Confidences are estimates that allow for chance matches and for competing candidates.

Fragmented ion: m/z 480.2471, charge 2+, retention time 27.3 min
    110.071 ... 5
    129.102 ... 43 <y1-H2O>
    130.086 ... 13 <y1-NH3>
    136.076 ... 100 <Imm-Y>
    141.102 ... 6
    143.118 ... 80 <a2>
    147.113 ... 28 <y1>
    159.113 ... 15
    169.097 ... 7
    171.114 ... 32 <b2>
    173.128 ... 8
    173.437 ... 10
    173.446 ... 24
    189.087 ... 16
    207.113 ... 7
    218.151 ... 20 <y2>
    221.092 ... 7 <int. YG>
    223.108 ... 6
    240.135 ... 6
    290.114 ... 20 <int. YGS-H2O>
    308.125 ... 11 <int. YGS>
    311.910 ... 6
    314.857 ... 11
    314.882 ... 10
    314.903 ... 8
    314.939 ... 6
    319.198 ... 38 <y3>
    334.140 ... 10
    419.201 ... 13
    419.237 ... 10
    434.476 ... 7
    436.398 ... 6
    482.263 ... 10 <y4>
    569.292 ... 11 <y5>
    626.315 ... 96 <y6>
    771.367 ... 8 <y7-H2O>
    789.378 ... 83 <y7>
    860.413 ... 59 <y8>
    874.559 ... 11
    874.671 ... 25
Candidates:
  VAYGSYTAK, probability 0.99
Theoretical neutral mass: 958.4760 Da | Mass error: +3.8 ppm | Intensity explained: 74% | Bond coverage: 8 of 8 | Species: Homo sapiens | Measured neutral mass: 958.480 Da | Order taken from the database: none

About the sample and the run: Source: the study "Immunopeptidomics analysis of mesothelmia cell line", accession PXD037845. Material from Homo sapiens was analysed. Proteolytic digestion was not part of the sample preparation. Recorded on Orbitrap Fusion.